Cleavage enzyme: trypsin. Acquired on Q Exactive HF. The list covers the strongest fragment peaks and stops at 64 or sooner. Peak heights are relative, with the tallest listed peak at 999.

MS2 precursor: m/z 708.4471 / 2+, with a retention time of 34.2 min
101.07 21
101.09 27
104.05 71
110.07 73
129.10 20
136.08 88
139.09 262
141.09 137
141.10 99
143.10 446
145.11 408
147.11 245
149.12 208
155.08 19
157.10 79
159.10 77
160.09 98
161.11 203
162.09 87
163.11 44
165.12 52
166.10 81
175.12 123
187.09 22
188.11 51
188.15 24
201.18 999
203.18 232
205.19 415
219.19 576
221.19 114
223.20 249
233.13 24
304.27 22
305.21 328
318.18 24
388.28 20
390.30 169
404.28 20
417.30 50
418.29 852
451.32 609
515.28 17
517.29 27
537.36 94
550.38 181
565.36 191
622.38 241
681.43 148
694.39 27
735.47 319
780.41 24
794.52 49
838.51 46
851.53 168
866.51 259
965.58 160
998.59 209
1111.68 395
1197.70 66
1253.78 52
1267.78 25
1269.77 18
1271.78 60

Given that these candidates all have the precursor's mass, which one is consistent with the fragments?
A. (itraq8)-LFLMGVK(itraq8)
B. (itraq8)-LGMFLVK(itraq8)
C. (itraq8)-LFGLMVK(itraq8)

(itraq8)-LFGLMVK(itraq8), listed as C. Matched ions (b and y): 8 for A, 6 for B and 12 for C.

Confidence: 0.99
Peak labels: 451.32 (y(1)), 550.38 (y(2)), 681.43 (y(3)), 794.52 (y(4)), 851.53 (y(5)), 998.59 (y(6)), 418.29 (b(1)), 565.36 (b(2)), 622.38 (b(3)), 735.47 (b(4)), 866.51 (b(5)), 965.58 (b(6)), 390.30 (a(1)), 537.36 (a(2)), 838.51 (a(5)), 318.18 (int FGL), 104.05 (immonium M), 305.21 (cleaved tag)